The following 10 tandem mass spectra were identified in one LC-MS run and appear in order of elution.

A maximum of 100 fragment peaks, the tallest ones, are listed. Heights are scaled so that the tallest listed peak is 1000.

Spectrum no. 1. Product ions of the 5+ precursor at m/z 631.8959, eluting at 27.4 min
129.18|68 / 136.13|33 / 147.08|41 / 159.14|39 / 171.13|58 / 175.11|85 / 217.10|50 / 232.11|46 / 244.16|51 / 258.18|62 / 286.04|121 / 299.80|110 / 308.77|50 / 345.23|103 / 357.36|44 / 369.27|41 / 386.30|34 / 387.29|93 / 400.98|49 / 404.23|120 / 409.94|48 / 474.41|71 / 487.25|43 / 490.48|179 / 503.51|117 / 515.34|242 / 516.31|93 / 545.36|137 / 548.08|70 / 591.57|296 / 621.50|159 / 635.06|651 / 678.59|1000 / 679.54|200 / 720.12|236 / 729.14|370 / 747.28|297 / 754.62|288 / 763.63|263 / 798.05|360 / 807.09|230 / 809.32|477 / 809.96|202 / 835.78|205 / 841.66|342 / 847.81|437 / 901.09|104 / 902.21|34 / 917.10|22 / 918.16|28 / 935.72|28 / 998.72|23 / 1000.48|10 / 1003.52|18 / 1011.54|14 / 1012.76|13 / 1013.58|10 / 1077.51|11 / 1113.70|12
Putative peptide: RETQTDSVSRYDSSSTSSSDRYDSLLGR (prob. 99%)
Ions assigned: {"129.18": "a1", "136.13": "immonium Y", "175.11": "y1", "232.11": "y2", "286.04": "b2", "308.77": "b5 2+", "345.23": "y3", "369.27": "b3-H2O", "387.29": "b3", "409.94": "b7 2+", "487.25": "a4", "490.48": "y8 2+", "515.34": "b4", "516.31": "b4 M+1", "545.36": "y5", "548.08": "y9 2+", "591.57": "y10 2+", "635.06": "y11 2+", "678.59": "y12 2+", "720.12": "b12 2+", "729.14": "y13 2+", "747.28": "y20 3+", "763.63": "b13 2+ or y14-H2O 2+", "798.05": "b14-H2O 2+", "807.09": "b14 2+ or y15-H2O 2+", "809.32": "y22 3+", "841.66": "b15-H2O 2+ or y23-H2O 3+", "847.81": "y23 3+", "901.09": "b16 2+", "917.10": "y17 2+", "998.72": "y18 2+"}

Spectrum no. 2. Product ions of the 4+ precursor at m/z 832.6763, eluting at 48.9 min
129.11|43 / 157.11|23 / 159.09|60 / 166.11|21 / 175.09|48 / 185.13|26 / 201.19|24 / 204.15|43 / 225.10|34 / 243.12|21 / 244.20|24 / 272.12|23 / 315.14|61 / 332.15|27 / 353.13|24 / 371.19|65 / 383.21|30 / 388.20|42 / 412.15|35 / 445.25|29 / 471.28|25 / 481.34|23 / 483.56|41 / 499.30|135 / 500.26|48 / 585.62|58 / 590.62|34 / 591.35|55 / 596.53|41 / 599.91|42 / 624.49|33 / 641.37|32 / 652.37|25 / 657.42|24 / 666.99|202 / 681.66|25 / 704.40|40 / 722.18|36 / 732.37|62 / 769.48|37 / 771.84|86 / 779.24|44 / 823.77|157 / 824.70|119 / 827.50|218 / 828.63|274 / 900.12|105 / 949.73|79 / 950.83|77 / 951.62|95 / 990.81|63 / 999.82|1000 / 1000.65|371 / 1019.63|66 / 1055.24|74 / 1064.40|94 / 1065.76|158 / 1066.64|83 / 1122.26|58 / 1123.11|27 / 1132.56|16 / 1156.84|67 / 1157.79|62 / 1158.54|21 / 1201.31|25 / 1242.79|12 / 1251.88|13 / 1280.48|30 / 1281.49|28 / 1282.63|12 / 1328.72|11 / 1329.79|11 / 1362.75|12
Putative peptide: HSTVSEKGTSALMTVELDEERGAQVQVLQGK (prob. 99%)
Ions assigned: {"129.11": "y1-H2O", "204.15": "y2", "225.10": "b2", "315.14": "y3-NH3", "332.15": "y3", "445.25": "y4", "599.91": "b12 2+", "641.37": "b6", "769.48": "b7", "900.12": "y16 2+", "949.73": "y17 2+", "1065.76": "y19 2+", "1122.26": "y20 2+", "1201.31": "y22 2+"}

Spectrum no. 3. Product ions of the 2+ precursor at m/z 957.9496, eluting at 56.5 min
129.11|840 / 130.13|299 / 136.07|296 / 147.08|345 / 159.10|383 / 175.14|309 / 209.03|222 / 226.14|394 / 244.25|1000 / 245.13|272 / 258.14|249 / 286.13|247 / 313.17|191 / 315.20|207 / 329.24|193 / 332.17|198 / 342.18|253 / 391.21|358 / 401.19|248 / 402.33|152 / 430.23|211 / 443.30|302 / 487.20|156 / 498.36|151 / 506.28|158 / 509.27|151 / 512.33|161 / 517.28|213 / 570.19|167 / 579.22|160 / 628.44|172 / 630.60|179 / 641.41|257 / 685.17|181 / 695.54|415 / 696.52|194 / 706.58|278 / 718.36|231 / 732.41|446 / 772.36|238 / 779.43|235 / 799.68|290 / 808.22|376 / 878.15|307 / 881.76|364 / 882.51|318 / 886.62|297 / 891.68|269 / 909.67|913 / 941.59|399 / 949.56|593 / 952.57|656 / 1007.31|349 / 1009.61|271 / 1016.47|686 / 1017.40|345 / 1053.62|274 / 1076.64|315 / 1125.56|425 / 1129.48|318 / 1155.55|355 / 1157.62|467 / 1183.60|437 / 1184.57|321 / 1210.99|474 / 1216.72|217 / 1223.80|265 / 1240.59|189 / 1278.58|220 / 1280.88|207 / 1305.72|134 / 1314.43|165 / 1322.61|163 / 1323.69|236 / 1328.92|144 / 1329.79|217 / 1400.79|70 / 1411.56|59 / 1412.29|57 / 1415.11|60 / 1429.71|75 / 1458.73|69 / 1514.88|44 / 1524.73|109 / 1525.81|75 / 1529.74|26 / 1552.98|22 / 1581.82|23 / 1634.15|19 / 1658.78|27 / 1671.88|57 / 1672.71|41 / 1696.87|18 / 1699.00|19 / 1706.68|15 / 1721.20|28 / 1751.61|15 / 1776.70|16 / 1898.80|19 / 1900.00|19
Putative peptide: REDGGFTFTATPEDFPK (prob. 99%)
Ions assigned: {"129.11": "a1", "147.08": "y1", "226.14": "y2-H2O", "244.25": "y2", "258.14": "a2", "286.13": "b2", "391.21": "y3", "401.19": "b3", "430.23": "a4", "487.20": "a5", "498.36": "b5-NH3", "506.28": "y4", "732.41": "y6", "1183.60": "b11", "1184.57": "b11 M+1", "1400.79": "y12", "1514.88": "y14", "1524.73": "b14", "1525.81": "b14 M+1", "1671.88": "b15", "1672.71": "b15 M+1"}

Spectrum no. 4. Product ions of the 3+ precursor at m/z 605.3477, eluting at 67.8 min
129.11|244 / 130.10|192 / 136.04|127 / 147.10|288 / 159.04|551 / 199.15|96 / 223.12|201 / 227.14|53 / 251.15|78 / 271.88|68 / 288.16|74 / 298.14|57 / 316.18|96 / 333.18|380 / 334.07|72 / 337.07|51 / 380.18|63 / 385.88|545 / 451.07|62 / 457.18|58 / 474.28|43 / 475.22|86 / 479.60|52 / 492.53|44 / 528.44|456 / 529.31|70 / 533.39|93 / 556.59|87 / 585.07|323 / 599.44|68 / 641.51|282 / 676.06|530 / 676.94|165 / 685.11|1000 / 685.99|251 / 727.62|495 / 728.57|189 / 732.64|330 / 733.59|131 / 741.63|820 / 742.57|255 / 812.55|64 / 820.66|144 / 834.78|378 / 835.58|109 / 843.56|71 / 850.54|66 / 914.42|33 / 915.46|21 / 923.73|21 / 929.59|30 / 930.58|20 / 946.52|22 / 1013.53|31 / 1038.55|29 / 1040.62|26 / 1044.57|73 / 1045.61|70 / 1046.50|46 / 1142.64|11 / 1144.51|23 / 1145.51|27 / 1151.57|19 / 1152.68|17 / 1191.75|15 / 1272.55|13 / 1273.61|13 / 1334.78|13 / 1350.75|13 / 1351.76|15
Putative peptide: ARGTRLDGLDLISIWK (prob. 99%)
Ions assigned: {"129.11": "y1-H2O", "147.10": "y1", "159.04": "immonium W", "271.88": "b5 2+", "316.18": "y2-NH3", "333.18": "y2", "380.18": "y6 2+", "385.88": "b7 2+", "528.44": "b10 2+", "533.39": "y4", "556.59": "b15 3+", "585.07": "b11 2+", "599.44": "precursor-H2O 3+", "641.51": "b12 2+", "676.06": "b13-H2O 2+", "685.11": "b13 2+", "732.64": "b14-H2O 2+", "741.63": "b14 2+", "834.78": "b15 2+", "1038.55": "b10-NH3", "1044.57": "y9"}

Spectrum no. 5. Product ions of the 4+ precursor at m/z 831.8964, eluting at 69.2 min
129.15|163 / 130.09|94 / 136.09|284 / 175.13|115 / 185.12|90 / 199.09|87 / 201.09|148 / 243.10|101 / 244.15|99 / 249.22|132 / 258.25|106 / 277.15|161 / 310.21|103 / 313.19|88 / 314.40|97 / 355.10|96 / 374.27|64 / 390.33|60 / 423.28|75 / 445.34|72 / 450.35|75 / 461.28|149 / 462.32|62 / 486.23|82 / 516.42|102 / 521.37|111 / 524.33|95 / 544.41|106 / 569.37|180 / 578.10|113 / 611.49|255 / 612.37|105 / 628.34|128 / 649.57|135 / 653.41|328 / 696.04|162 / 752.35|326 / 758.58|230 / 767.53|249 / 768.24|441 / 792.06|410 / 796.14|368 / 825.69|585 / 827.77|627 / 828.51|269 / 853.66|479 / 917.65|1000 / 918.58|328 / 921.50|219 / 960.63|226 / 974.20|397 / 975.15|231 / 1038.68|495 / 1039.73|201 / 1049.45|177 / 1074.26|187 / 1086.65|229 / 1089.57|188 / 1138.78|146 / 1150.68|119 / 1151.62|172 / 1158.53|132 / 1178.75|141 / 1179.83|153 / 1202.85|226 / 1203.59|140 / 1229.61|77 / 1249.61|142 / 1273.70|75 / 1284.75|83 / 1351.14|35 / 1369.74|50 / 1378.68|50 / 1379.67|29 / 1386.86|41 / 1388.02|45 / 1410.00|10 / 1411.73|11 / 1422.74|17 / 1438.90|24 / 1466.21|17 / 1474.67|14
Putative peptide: QYRGNEGQMRELQDQLEAEQYFSTLYK (prob. 98%)
Ions assigned: {"129.15": "y1-H2O", "136.09": "immonium Y", "310.21": "y2", "423.28": "y3", "461.28": "y7 2+", "524.33": "y4", "611.49": "y5", "612.37": "y5 M+1", "758.58": "y6", "796.14": "b13 2+", "827.77": "precursor-H2O 4+", "853.66": "b14 2+", "917.65": "b15 2+", "921.50": "y7", "974.20": "b16 2+", "1038.68": "b17 2+", "1049.45": "y8", "1074.26": "b18 2+", "1138.78": "b19 2+", "1178.75": "y9", "1202.85": "b20 2+", "1203.59": "b10-NH3", "1249.61": "y10", "1378.68": "y11", "1379.67": "y11 M+1"}

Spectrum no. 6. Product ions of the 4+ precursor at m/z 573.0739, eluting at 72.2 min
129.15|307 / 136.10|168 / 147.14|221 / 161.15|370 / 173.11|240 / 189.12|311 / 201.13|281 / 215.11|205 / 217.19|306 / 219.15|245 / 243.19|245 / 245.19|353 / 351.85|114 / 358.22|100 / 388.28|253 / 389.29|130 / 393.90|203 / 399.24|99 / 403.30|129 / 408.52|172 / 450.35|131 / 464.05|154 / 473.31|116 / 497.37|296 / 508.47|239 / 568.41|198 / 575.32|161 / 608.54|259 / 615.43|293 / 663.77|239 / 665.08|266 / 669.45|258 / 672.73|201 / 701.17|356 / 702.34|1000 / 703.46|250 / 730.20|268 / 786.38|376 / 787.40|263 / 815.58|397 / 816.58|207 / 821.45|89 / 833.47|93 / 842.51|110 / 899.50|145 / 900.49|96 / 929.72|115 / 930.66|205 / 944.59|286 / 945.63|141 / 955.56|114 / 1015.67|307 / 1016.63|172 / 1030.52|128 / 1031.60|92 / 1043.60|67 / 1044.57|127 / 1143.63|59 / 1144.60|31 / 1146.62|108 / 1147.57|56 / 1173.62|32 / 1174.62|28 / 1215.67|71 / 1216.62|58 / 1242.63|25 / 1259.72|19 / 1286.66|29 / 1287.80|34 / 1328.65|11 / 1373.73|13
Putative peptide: TSLETQKLELMAEISNLKLK (prob. 99%)
Ions assigned: {"129.15": "y1-H2O", "147.14": "y1", "161.15": "a2", "189.12": "b2", "243.19": "y2-NH3", "351.85": "y6 2+", "388.28": "y3", "408.52": "y7 2+", "508.47": "y9 2+", "615.43": "y5", "701.17": "y18 3+", "702.34": "y6", "703.46": "y6 M+1", "730.20": "y19 3+", "815.58": "y7", "816.58": "y7 M+1", "944.59": "y8", "945.63": "y8 M+1", "1015.67": "y9", "1016.63": "y9 M+1", "1030.52": "b9", "1031.60": "b9 M+1", "1143.63": "b10", "1144.60": "b10 M+1", "1146.62": "y10", "1147.57": "y10 M+1", "1259.72": "y11", "1328.65": "b12-NH3"}

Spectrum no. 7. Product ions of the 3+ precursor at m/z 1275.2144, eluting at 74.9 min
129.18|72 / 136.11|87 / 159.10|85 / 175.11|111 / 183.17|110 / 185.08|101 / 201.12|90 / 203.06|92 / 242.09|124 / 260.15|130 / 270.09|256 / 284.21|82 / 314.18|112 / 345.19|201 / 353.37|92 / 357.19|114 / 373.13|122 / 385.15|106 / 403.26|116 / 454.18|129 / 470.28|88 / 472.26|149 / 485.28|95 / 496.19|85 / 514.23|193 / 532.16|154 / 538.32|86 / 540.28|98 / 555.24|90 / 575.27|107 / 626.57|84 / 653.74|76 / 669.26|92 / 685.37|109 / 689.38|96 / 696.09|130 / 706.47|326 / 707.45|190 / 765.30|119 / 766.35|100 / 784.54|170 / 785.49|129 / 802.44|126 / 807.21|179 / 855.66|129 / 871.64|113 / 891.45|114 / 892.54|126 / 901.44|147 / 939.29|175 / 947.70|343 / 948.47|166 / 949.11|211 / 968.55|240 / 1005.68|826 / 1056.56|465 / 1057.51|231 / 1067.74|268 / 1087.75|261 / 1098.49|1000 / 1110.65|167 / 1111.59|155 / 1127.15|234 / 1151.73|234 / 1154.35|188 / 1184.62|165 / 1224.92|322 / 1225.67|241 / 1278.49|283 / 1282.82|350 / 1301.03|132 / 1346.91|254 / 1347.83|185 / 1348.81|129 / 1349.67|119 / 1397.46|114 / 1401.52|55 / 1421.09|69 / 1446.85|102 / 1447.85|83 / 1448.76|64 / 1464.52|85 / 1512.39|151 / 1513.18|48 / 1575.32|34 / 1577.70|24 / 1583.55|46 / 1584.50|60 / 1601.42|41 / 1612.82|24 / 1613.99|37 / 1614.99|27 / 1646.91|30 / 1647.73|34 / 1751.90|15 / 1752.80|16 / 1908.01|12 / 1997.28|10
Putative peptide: EAEDSPGDPSFQDFEYPEYDDYRAEAFLHQQK (prob. 90%)
Ions assigned: {"129.18": "y1-H2O", "136.11": "immonium Y", "183.17": "b2-H2O", "201.12": "b2", "385.15": "y3-H2O", "403.26": "y3", "514.23": "b5-H2O", "532.16": "b5", "540.28": "y4", "696.09": "y11 2+", "855.66": "y20 3+", "871.64": "y7", "1005.68": "y16 2+", "1098.49": "y27 3+", "1151.73": "y18 2+", "1224.92": "y19 2+", "1282.82": "y20 2+", "1346.91": "y21 2+", "1512.39": "y24 2+", "1646.91": "y27 2+"}

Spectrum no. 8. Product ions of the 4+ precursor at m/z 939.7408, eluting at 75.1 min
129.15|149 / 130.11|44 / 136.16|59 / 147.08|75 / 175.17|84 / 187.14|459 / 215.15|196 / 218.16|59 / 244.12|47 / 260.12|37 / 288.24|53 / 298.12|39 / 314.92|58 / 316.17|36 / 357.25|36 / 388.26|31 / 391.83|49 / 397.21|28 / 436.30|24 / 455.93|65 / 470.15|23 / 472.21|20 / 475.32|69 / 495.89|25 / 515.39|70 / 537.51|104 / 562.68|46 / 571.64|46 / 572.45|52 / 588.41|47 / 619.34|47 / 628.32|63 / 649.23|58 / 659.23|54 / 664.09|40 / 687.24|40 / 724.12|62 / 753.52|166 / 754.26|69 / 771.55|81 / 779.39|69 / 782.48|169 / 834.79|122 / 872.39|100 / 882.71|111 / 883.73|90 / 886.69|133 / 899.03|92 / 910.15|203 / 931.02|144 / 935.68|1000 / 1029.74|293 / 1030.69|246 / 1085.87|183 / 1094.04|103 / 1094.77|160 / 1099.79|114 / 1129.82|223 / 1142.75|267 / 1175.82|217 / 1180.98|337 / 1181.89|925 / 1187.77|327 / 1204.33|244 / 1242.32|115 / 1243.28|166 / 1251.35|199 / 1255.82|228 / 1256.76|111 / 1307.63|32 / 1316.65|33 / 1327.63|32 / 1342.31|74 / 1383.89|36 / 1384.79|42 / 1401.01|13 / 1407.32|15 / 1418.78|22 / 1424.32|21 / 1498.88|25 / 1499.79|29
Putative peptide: TITVTRLEDLLQDAQDEKEQLNEYKGHLSGLAK (prob. 99%)
Ions assigned: {"129.15": "y1-H2O", "136.16": "immonium Y", "147.08": "y1", "187.14": "a2", "215.15": "b2", "218.16": "y2", "288.24": "a3", "316.17": "b3", "388.26": "y4", "391.83": "y8 2+", "397.21": "b4-H2O", "455.93": "y9 2+", "475.32": "y5", "515.39": "b9 2+", "537.51": "y10 2+", "588.41": "y6", "753.52": "y20 3+", "782.48": "y8", "834.79": "y22 3+", "872.39": "y23 3+", "886.69": "a8", "910.15": "y24 3+", "935.68": "precursor-H2O 4+", "1029.74": "b9", "1094.04": "y19 2+", "1129.82": "y20 2+", "1142.75": "b10", "1204.33": "b32 3+", "1242.32": "y22-H2O 2+", "1251.35": "y22 2+", "1255.82": "b11", "1256.76": "b11 M+1", "1307.63": "y23 2+", "1316.65": "y12", "1342.31": "b23 2+", "1383.89": "b12", "1498.88": "b13", "1499.79": "b13 M+1"}

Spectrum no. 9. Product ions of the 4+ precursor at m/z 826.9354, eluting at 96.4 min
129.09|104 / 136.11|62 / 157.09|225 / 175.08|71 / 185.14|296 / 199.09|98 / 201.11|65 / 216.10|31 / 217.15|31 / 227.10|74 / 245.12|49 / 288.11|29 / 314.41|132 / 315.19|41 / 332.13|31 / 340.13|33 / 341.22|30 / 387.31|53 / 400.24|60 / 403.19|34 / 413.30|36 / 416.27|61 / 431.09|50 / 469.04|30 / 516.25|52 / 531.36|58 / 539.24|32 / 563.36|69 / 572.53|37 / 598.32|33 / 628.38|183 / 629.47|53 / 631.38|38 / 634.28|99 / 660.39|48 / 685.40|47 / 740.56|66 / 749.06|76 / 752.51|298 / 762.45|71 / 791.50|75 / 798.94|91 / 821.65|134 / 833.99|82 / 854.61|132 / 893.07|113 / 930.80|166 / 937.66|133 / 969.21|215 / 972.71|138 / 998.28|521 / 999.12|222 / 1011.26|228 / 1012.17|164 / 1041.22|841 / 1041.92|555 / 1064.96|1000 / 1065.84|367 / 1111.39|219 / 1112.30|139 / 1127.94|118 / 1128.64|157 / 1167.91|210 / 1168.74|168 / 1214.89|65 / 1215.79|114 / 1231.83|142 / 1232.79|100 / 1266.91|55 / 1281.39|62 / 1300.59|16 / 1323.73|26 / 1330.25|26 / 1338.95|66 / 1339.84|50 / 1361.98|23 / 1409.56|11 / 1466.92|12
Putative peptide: IAESDIDVKLSIFCEQDRILQDLEDKIR (prob. 99%)
Ions assigned: {"157.09": "a2 or y1-H2O", "175.08": "y1", "185.14": "b2", "288.11": "y2", "314.41": "b3", "387.31": "y6 2+", "416.27": "y3", "516.25": "b5", "531.36": "y4", "660.39": "y5", "821.65": "y13 2+ or y20 3+", "854.61": "y21 3+", "893.07": "y22 3+", "930.80": "y23 3+", "937.66": "y15 2+", "969.21": "y24 3+", "998.28": "y25 3+", "1011.26": "y16 2+", "1041.22": "y26 3+", "1064.96": "y27 3+", "1111.39": "y18 2+", "1167.91": "y19 2+", "1231.83": "y20 2+", "1281.39": "y21 2+", "1338.95": "y22 2+"}

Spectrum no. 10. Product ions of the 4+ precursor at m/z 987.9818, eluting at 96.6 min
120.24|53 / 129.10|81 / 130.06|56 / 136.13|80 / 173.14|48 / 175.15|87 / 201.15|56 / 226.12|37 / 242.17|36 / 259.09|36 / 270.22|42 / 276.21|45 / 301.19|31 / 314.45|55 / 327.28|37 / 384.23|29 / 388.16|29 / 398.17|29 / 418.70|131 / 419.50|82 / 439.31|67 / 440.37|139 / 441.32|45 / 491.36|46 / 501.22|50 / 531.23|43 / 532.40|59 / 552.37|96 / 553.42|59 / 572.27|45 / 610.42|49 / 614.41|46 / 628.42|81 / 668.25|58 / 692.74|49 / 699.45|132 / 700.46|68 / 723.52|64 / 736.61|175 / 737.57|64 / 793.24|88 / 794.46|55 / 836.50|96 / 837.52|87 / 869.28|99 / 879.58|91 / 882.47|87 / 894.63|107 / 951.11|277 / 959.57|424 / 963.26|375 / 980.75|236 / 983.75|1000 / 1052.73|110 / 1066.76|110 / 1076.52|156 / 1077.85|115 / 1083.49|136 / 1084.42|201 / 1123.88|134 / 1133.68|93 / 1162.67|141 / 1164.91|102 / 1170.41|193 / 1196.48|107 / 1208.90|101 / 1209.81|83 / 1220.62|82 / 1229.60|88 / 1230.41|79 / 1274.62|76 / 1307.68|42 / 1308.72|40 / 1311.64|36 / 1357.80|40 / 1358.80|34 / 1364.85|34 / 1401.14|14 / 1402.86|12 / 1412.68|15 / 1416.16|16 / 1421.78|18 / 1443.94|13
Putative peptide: LRGLPWSCSIEDVQNFLSDCTIHDGVAGVHFIYTR (prob. 99%)
Ions assigned: {"120.24": "immonium F", "136.13": "immonium Y", "175.15": "y1", "242.17": "a2", "259.09": "y2-NH3", "270.22": "b2", "276.21": "y2", "327.28": "b3", "418.70": "y6 2+", "439.31": "y3", "440.37": "b4", "441.32": "b4 M+1", "532.40": "y9 2+", "552.37": "y4", "610.42": "y11 2+", "699.45": "y5", "700.46": "y5 M+1", "723.52": "b6", "736.61": "y13 2+", "793.24": "b14 2+ or y14 2+", "836.50": "y6", "963.26": "b26 3+", "983.75": "precursor-H2O 4+", "1052.73": "y19 2+", "1076.52": "y29 3+", "1084.42": "b30 3+", "1162.67": "y10", "1357.80": "b12", "1358.80": "b12 M+1"}

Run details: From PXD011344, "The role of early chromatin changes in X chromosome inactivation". This sample is of Mus musculus origin. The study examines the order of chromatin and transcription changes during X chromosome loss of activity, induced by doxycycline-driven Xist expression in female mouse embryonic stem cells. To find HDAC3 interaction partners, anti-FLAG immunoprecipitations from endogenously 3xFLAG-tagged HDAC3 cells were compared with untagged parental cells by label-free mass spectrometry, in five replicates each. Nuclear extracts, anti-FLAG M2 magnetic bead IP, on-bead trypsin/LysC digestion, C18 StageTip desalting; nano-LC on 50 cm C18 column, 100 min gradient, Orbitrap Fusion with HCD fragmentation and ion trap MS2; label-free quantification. Proteolysis: trypsin. Note that the data were acquired on Orbitrap Fusion with HCD fragmentation. Fragment masses are of low resolution, good to about 0.5 m/z.